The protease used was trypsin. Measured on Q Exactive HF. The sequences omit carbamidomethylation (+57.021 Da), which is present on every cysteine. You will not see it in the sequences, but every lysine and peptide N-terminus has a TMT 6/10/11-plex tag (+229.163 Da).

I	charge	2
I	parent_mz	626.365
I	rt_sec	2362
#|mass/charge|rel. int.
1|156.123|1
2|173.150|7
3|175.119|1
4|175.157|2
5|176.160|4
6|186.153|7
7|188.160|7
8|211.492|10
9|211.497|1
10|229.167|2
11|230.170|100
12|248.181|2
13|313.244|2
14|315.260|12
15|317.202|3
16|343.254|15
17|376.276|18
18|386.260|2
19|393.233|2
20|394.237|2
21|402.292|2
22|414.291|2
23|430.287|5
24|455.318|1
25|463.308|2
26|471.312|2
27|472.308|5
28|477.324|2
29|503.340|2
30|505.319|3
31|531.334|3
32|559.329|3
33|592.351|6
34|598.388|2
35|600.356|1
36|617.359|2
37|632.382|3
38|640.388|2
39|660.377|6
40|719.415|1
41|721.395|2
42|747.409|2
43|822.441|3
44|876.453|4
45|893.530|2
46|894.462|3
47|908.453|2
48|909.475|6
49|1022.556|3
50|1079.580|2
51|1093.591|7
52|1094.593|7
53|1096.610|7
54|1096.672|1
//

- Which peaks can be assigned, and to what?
  230.170 is whole tag, 315.260 is a1, 343.254 is b1, 376.276 is y1, 402.292 is a2, 430.287 is b2, 503.340 is a3, 505.319 is y2, 531.334 is b3, 592.351 is y3, 617.359 is parent-H2O++, 632.382 is a4, 660.377 is b4, 719.415 is a5, 721.395 is y4, 747.409 is b5, 822.441 is y5, 876.453 is b6, 909.475 is y6

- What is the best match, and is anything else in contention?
  LSTESEK - very high, 99%

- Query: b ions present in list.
  b1, b2, b3, b4, b5 and b6.

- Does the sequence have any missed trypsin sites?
  Missed sites: 0.

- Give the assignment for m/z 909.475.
  m/z 909.475 is identified as y6, representing the last 6 residues (STESEK), charge 1+.